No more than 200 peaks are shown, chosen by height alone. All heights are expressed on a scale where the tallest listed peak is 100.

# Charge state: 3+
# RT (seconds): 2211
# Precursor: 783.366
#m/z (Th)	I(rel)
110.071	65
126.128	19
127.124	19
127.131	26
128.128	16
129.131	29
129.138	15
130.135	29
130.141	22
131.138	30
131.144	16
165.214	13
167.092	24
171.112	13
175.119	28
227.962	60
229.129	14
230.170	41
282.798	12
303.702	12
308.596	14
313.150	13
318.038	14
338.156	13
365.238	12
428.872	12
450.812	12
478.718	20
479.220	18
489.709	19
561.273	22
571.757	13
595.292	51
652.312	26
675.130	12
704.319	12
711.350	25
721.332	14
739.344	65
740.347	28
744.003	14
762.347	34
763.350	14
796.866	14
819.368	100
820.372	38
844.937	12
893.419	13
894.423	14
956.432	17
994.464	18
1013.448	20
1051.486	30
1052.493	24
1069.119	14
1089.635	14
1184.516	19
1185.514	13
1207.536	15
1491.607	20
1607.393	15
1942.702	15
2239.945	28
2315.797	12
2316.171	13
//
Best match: (+229.16)-YSDGSPGTGIGNGHGGGSGSGANR
Estimated probability: 99%
Alternatives: none found
Chemical formula: C91[13C]4H147N32[15N]O37 | Calculated monoisotopic mass: 2347.0740 Da | Cleavages seen: 13 of 23 | From protein: Polycomb protein Su(z)12 (Su(z)12, Q9NJG9) | Position in protein: 815-838 | Neutral mass: 2347.076 Da | Residues whose order the peaks leave open: Y1-D3, P6-G7, G11-N12, G16-S18, G19-N23
Explained peaks: 110.071 [imm. H]; 126.128 [tag reporter]; 127.124 [tag reporter]; 127.131 [tag reporter]; 128.128 [tag reporter]; 129.131 [tag reporter]; 129.138 [tag reporter]; 130.135 [tag reporter]; 130.141 [tag reporter]; 131.138 [tag reporter]; 131.144 [tag reporter]; 171.112 [int GI]; 175.119 [y1]; 230.170 [intact tag]; 313.150 [int PGTG]; 365.238 [a1]; 478.718 [y11 2+]; 479.220 [y11 2+ isotope]; 561.273 [y6]; 595.292 [b3]; 652.312 [b4]; 711.350 [a5]; 721.332 [b5-H2O]; 739.344 [b5]; 740.347 [b5 isotope]; 762.347 [y9]; 763.350 [y9 isotope]; 796.866 [y19-NH3 2+]; 819.368 [y10]; 820.372 [y10 isotope]; 893.419 [b7]; 894.423 [b7 isotope]; 956.432 [y11]; 994.464 [b8]; 1013.448 [y12]; 1051.486 [b9]; 1052.493 [b9 isotope]; 1184.516 [y14]; 1185.514 [y14 isotope]

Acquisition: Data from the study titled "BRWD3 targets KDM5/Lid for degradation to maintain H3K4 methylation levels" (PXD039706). The sample material stems from Drosophila melanogaster. The sample: material: embryos; time: 18-24 h after egg laying; extract: anti-HA immunoprecipitation; mixed conditions: BRWD3-HA IP and Oregon-R control IP, 3 replicates each. Enzymatic digestion was performed using trypsin. Run on Orbitrap Fusion, fragmented with HCD.